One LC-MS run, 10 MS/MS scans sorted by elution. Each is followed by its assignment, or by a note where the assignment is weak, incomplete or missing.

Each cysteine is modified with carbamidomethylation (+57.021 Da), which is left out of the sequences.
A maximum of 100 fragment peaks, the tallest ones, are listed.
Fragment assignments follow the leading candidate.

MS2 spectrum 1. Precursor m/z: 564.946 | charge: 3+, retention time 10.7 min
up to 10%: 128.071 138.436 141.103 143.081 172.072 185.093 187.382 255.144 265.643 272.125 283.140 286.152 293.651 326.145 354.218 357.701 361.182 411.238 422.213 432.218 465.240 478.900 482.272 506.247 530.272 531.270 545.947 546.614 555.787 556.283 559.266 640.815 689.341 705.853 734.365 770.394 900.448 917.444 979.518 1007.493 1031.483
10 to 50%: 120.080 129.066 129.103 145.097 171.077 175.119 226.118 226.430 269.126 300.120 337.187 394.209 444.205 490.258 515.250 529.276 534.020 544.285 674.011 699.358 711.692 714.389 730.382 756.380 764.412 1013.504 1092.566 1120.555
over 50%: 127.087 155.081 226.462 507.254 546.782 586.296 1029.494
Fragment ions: y1 +R (175.12); y3 +GE (361.18); y4 +A (432.22); y5 +P (529.28); y6 +G (586.30); y6^2 (293.65); y7 +K (714.39); y7^2 (357.70); y9 +GE (900.45); y10 +P(+15.99) (1013.50); y10^2 (507.25); y14^2 (705.85); y15^2 +G (734.37); b2 +GP (155.08); b3 +A (226.12); b4 +G (283.14); y2-H2O (286.15); y13-NH3^2 (640.82); a2 (127.09); a4 (255.14); precursor-NH3^3 (559.27); int. P(+15.99)GE (300.12)
Peptide: GPAGP(+15.99)NGIP(+15.99)GEKGPAGER
How sure: 70%
Observed mass: 1691.816 Da

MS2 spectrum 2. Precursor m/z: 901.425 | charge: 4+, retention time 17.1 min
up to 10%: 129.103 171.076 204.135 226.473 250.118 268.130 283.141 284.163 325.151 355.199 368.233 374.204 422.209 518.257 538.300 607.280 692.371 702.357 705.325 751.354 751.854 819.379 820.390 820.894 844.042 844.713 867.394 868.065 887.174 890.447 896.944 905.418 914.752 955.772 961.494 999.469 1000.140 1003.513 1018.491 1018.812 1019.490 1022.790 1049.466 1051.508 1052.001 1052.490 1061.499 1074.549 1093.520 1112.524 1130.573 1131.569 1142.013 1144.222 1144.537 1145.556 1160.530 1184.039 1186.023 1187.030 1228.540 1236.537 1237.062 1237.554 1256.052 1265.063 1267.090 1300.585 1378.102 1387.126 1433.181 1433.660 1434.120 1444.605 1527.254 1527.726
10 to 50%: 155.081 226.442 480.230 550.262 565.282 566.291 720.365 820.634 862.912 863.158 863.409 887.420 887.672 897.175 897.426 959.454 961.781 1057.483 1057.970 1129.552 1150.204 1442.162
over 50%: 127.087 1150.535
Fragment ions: y2 +GK (204.14); y4 +P(+15.99)G (374.20); y6 +GS (518.26); y10 (959.45); y10^2 (480.23); y12 +GL (1129.55); y12^2 (565.28); y16^2 (751.35); y22^2 (1057.48); y22^3 (705.33); y25^2 +AGE (1186.02); y26^2 +T (1236.54); y27^2 +G (1265.06); y28^2 +A (1300.59); y28^3 (867.39); y31^2 +P(+15.99)GL (1442.16); y31^3 (961.78); y32^3 +L (999.47); y33^3 +G (1018.49); y35^3 +PQ (1093.52); y36^3 +G (1112.52); y37^3 +P(+15.99) (1150.20); y38^4 +P (887.17); b2 +GP (155.08); b3 +P(+15.99) (268.13); b4 +G (325.15); b5 +P (422.21); b6 +Q (550.26); b7 +G (607.28); b8 +L (720.37); b10 +P(+15.99)G (890.45); b11 +L (1003.51); b12 +A (1074.55); b13 +G (1131.57); b23^2 (1051.51); b27^2 (1237.55); y1-H2O (129.10); y24-NH3^2 (1142.01); y27-H2O^2 (1256.05); y31-H2O^2 (1433.18); y31-NH3^2 (1433.66); b3-H2O (250.12); b8-H2O (702.36); b27-H2O^2 (1228.54); a2 (127.09); a8 (692.37); precursor-NH3^4 (897.18); int. P(+15.99)G (171.08); int. GPQ (283.14); int. GLP(+15.99) (284.16); int. P(+15.99)GLA (355.20); int. P(+15.99)GPQGL (566.29); y16^2 iso1 (751.85); y38^4 iso1 (887.42); y38^4 iso2 (887.67); precursor-NH3^4 iso1 (897.43); b23^2 iso1 (1052.00); y37^3 iso1 (1150.54)
Peptide: GPP(+15.99)GPQGLP(+15.99)GLAGTAGEP(+15.99)GRDGNP(+15.99)GSDGLP(+15.99)GRDGSP(+15.99)GGK
How sure: 70%
Observed mass: 3601.671 Da

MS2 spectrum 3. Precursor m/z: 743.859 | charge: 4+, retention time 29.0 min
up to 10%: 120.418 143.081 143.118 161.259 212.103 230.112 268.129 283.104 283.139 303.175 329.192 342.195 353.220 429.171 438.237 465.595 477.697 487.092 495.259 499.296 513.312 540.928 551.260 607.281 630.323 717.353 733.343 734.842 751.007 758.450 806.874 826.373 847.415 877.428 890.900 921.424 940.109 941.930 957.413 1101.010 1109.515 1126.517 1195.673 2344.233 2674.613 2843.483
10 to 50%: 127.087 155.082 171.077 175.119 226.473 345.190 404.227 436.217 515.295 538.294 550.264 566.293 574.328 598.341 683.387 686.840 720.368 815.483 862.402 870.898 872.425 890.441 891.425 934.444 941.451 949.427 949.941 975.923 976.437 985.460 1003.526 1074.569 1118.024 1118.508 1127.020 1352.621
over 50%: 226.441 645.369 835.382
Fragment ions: y1 +R (175.12); y3 +P(+15.99)G (345.19); y5 +GL (515.30); y6 +D (630.32); y7 +S (717.35); y9^2 +PG (436.22); y10 +N (985.46); y16^2 (806.87); y17^2 +G (835.38); y18^2 +A (870.90); y19^2 +T (921.42); y20^2 +G (949.94); y24^2 (1127.02); y30^3 (940.11); b2 +GP (155.08); b3 +P(+15.99) (268.13); b6 +GPQ (550.26); b7 +G (607.28); b8 +L (720.37); b10 +P(+15.99)G (890.44); b11 +L (1003.53); b12 +A (1074.57); y14-H2O (1352.62); y15-H2O^2 (733.34); y17-H2O^2 (826.37); y18-NH3^2 (862.40); y21-H2O^2 (976.44); y24-H2O^2 (1118.02); y24-NH3^2 (1118.51); b10-H2O (872.43); a2 (127.09); int. P(+15.99)G-CO (143.08); int. P(+15.99)G (171.08); int. NP (212.10); int. GPQ (283.14); int. P(+15.99)GPQGL (566.29)
Peptide: GPP(+15.99)GPQGLP(+15.99)GLAGTAGEP(+15.99)GRDGNPGSDGLP(+15.99)GR
How sure: 35%
Other possibilities: GPP(+15.99)GPQGLP(+15.99)GLAGTAGEPGRDGNP(+15.99)GSDGLP(+15.99)GR, probability 30%
Observed mass: 2971.407 Da

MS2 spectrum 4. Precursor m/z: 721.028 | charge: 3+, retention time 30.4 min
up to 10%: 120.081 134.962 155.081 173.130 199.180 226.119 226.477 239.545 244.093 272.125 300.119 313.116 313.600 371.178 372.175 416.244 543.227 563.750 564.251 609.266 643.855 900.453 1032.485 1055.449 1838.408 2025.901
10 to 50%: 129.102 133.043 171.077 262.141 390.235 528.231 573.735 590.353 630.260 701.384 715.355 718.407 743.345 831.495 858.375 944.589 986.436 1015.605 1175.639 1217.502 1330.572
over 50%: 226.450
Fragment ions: y2 +DK (262.14); y3 +K (390.24); y5 +SI (590.35); y6 +Q (718.41); y7 +I (831.50); y7^2 (416.24); y8 +L (944.59); y9 +A (1015.61); y10 +C (1175.64); b3 +(+43.01)-GNR (371.18); b5 +GD (543.23); b6 +S (630.26); b7 +I (743.35); b7^2 (372.18); b8 +D (858.38); b9 +Q (986.44); b10^2 +C (573.74); b11 +A (1217.50); b12 +L (1330.57); y1-H2O (129.10); y6-NH3 (701.38); y11-NH3^2 (643.86); precursor-NH3^3 (715.36); int. DQ (244.09); Imm-C(cam) (133.04)
Peptide: (+43.01)-GNRGDSIDQCALIQSIKDK
How sure: 85%
Modifications: carbamylation on the N-terminus
Calculated monoisotopic mass: 2160.0593 Da
Observed mass: 2160.062 Da

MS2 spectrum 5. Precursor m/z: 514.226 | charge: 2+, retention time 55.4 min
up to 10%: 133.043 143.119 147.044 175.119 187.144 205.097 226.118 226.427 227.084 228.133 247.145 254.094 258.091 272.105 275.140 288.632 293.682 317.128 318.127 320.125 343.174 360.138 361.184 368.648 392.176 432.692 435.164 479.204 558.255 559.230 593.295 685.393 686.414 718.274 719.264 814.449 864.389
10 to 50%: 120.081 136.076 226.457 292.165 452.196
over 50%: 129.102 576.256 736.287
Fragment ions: y1 +R (175.12); y3 +GC (392.18); y4 +S (479.20); y5 +P (576.26); y5^2 (288.63); y6 +C (736.29); y6^2 (368.65); y7 +K (864.39); y7^2 (432.69); b2 +YK (292.17); b3 +C (452.20); y2-NH3 (318.13); y5-NH3 (559.23); y6-H2O (718.27); y6-NH3 (719.26); y6-NH3^2 (360.14); b2-NH3 (275.14); int. CP (258.09); Imm-C(cam) (133.04); Imm-Y (136.08)
Peptide: YKCPSGCR
How sure: 99%
Modifications: only the fixed ones
Calculated monoisotopic mass: 1026.4375 Da
Observed mass: 1026.437 Da
Termini: one end was not made by the enzyme

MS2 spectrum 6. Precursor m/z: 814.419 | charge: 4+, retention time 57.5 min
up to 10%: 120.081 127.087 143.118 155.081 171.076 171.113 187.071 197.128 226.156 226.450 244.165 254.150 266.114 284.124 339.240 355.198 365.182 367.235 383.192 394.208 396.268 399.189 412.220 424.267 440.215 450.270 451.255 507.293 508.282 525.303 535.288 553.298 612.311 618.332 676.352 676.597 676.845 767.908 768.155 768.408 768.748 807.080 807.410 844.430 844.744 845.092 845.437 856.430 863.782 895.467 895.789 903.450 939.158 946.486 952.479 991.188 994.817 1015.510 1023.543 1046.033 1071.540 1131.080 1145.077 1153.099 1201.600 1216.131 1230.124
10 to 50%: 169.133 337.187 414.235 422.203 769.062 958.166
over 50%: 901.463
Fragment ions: y2 +PK (244.17); y4 +P(+15.99)G (414.24); y6 +GF (618.33); y8 +NI (845.44); y10 +P(+15.99)G (1015.51); y12 +GE (1201.60); y22^2 (1046.03); y24^3 +GR (768.75); y25^3 +D (807.08); y27^3 +GI (863.78); y28^3 +P(+15.99) (901.46); y29^3 +L (939.16); y30^3 +G (958.17); y31^3 +V (991.19); y32^3 +P (1023.54); y32^4 (767.91); b2 +EG (187.07); b3 +P (284.12); b4 +V (383.19); b5 +G (440.22); b6 +L (553.30); y2-H2O (226.16); y19-H2O^2 (903.45); y20-NH3^2 (952.48); b3-H2O (266.11); b4-H2O (365.18); b5-H2O (422.20); b6-H2O (535.29); a4 (355.20); a5 (412.22); a6 (525.30); int. GP-CO (127.09); int. GL-CO (143.12); int. GP (155.08); int. PV-CO (169.13); int. P(+15.99)G (171.08); int. GL (171.11); int. PV (197.13); int. GPV (254.15); int. PVGL (367.24); int. P(+15.99)GID (399.19); int. P(+15.99)GIDGR (612.31); Imm-F (120.08); y32^4 iso1 (768.16); y32^4 iso2 (768.41); y25^3 iso1 (807.41)
Peptide: EGPVGLP(+15.99)GIDGRP(+15.99)GPIGPAGARGEP(+15.99)GNIGFP(+15.99)GPK
How sure: 30%
Observed mass: 3253.647 Da

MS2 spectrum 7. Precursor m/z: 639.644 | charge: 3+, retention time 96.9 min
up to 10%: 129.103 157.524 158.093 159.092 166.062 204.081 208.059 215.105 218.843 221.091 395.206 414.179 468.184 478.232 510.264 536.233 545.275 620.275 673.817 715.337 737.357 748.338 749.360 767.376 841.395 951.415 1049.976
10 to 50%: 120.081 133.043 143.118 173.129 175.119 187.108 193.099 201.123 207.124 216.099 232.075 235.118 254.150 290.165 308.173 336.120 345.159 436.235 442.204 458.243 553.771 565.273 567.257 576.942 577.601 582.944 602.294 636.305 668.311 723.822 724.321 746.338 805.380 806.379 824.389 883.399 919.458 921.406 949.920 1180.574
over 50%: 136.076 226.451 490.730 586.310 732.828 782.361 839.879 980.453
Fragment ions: y1 +R (175.12); y5 (586.31); y6 +C (746.34); y7 +H (883.40); y7^2 (442.20); y8 +P (980.45); y8^2 (490.73); y10 +SI (1180.57); y14^2 (805.38); y15^3 +H (582.94); b3 +AVH (308.17); b4 +S (395.21); b7 +QDV (737.36); b8 +S (824.39); y1-NH3 (158.09); b3-H2O (290.17); b6-H2O (620.28); b8-H2O (806.38); b9-H2O (919.46); a2 (143.12); int. HSQD (468.18); Imm-C(cam) (133.04); Imm-W (159.09)
Peptide: AVHSQDVSIPHCPAGWR
How sure: 99%
Modifications: only the fixed ones
Calculated monoisotopic mass: 1915.9111 Da
Observed mass: 1915.910 Da
Termini: one end was not made by the enzyme

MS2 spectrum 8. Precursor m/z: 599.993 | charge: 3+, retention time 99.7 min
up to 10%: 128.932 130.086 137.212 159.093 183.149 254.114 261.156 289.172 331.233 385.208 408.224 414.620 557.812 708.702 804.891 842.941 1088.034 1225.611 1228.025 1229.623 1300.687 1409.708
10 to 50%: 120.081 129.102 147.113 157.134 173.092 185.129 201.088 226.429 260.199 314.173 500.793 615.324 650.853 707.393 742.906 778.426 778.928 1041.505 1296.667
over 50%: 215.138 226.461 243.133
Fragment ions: y1 +K (147.11); y2 +I (260.20); y3 +A (331.23); y10^2 (557.81); y11^2 +D (615.32); y12 +A (1300.69); y12^2 (650.85); y13^2 +I (707.39); y14^2 +A (742.91); y15^2 +A (778.43); y16^2 +E (842.94); b2 +LE (243.13); b3 +A (314.17); b4 +A (385.21); b12 (1225.61); y1-H2O (129.10); y1-NH3 (130.09); a2 (215.14); int. AI-CO (157.13); int. EA-CO (173.09); int. AI (185.13); int. EA (201.09); y15^2 iso1 (778.93)
Peptide: LEAAIADAEQRGELAIK
How sure: 99%
Modifications: none
Calculated monoisotopic mass: 1796.9632 Da
Observed mass: 1796.957 Da
Termini: one end was not made by the enzyme

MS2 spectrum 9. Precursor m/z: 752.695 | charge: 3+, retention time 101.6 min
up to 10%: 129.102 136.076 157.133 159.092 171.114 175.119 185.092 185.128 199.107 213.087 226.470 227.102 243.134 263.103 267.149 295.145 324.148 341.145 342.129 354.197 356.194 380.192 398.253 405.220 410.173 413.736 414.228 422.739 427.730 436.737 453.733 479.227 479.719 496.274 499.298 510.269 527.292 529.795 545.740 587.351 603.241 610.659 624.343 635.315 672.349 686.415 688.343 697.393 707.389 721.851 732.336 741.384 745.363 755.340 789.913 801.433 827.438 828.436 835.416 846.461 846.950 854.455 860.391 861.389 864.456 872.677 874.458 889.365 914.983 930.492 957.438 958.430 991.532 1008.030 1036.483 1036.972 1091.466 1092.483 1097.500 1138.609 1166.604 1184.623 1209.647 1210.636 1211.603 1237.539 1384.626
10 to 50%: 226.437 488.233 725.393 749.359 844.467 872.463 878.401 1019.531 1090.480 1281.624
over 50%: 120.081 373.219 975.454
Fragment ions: y1 +R (175.12); y3 +PT (373.22); y5 +FD (635.32); y6 +N (749.36); y7 +E (878.40); y8 +P (975.45); y8^2 (488.23); y9 +D (1090.48); y9^2 (545.74); y10 +F (1237.54); y11 +F (1384.63); y17^2 (1036.48); b2 +AL (185.13); b4 +GR (398.25); b5 +E (527.29); b6 +P (624.34); b7 +T (725.39); b8 +F (872.46); b8^2 (436.74); b9 +F (1019.53); b9^2 (510.27); b10 +F (1166.60); b11 +D (1281.62); y3-NH3 (356.19); y6-NH3 (732.34); y7-H2O (860.39); y8-H2O (957.44); y8-NH3 (958.43); y8-H2O^2 (479.23); y8-NH3^2 (479.72); b7-H2O (707.39); b7-H2O^2 (354.20); b8-H2O (854.46); b8-H2O^2 (427.73); b13-H2O^2 (745.36); a2 (157.13); a5 (499.30); a8 (844.47); a9 (991.53); a10 (1138.61); int. LG (171.11); int. DP-CO (185.09); int. PT (199.11); int. DP (213.09); int. EP (227.10); int. FD (263.10); int. FF-CO (267.15); int. FF (295.15); int. PEN (341.15); int. DPE (342.13); int. FFD (410.17); int. PENFD (603.24); int. PTFFFD (755.34); Imm-F (120.08); y7-H2O iso1 (861.39)
Peptide: ALGREPTFFFDPENFDPTR
How sure: 99%
Modifications: none
Calculated monoisotopic mass: 2255.0647 Da
Observed mass: 2255.063 Da
Termini: one end was not made by the enzyme

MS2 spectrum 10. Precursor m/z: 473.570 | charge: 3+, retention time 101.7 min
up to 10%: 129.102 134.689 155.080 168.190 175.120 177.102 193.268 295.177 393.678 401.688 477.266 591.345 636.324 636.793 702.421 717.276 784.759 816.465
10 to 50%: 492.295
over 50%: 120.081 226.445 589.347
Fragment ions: y1 +R (175.12); y4 +GLF (492.30); y5 +P (589.35); y5^2 (295.18); y6 +L (702.42); y7 +N (816.47); y8^2 +H (477.27); y11^2 +GTC (636.32); b6 (717.28); a2 (177.10); int. PG (155.08); Imm-F (120.08)
Peptide: FGTCHNLPGLFR
How sure: 99%
Modifications: only the fixed ones
Calculated monoisotopic mass: 1417.6925 Da
Observed mass: 1417.688 Da
Termini: one end was not made by the enzyme

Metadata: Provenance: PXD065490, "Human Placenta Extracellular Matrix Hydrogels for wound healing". The sample was obtained from Homo sapiens. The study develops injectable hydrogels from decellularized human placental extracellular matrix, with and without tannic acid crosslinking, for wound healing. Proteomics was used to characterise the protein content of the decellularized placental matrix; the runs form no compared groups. The peptides come from proteins digested with trypsin. Measurements were performed with Orbitrap Exploris 480 as the instrument.